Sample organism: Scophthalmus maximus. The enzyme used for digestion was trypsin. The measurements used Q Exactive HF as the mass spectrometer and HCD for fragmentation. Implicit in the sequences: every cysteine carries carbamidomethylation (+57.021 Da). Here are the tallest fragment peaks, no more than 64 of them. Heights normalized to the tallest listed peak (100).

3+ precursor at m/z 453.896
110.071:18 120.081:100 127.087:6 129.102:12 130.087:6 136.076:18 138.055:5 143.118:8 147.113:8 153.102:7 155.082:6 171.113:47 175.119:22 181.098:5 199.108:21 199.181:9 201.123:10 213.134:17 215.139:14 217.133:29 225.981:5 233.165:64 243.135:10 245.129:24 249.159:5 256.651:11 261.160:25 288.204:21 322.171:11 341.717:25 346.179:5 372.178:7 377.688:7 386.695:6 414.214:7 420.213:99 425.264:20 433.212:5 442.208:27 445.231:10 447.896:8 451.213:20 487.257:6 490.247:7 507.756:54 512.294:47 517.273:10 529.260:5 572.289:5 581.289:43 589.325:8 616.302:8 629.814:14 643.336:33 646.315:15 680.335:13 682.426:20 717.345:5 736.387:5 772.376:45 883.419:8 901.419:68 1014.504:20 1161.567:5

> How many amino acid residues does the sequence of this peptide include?
Residues: 11.

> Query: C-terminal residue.
R, arginine.

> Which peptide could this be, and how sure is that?
- TPFLEEMSHIR | very strong

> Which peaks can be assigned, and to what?
110.071 → imm(H)
120.081 → imm(F)
171.113 → a2
175.119 → y1
181.098 → b2-H2O
199.108 → b2
213.134 → y3^2+
215.139 → internal LE-CO
217.133 → internal PF-CO
233.165 → internal FL-CO
243.135 → internal LE
245.129 → internal PF
256.651 → y4^2+
261.160 → internal FL
288.204 → y2
322.171 → y5^2+
346.179 → b3
372.178 → internal LEE
377.688 → y6-H2O^2+
386.695 → y6^2+
420.213 → y10^3+
425.264 → y3
442.208 → y7-H2O^2+
447.896 → precursor-H2O^3+
451.213 → y7^2+
487.257 → internal PFLE
507.756 → y8^2+
512.294 → y4
572.289 → y9-H2O^2+
581.289 → y9^2+
616.302 → internal PFLEE
629.814 → y10^2+
643.336 → y5
717.345 → b6
772.376 → y6
901.419 → y7
1014.504 → y8
1161.567 → y9